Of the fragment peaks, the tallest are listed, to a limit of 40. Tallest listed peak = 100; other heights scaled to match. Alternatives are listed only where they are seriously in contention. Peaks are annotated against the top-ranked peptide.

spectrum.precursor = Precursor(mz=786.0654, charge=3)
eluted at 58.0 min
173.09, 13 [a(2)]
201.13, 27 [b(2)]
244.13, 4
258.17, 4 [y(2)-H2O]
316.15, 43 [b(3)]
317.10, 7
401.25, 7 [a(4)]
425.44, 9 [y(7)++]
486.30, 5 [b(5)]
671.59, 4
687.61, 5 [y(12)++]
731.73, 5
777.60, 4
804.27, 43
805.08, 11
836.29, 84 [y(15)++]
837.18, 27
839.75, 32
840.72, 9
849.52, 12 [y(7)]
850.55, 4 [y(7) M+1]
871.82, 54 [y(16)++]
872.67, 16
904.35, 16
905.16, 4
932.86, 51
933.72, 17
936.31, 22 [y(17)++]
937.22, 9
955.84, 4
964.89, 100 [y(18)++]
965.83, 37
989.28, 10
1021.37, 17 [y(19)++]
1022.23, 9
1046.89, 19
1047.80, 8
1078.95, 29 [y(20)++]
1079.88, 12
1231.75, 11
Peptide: AEDLGEAPLSRPASIPVEM(ox)TTR
Confidence: 90%
Modifications: oxidation on M19
Monoisotopic mass: 2355.1740 Da
Species: Toxoplasma gondii
Residues the ladder does not order: A1-E2, P8-S10, R11-I15, P16-R22

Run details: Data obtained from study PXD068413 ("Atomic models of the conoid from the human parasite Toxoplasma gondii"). organism=Toxoplasma gondii. Protease used: trypsin. Tandem mass spectra were obtained on Orbitrap Eclipse. Expect fragment mass errors of up to 0.5 m/z.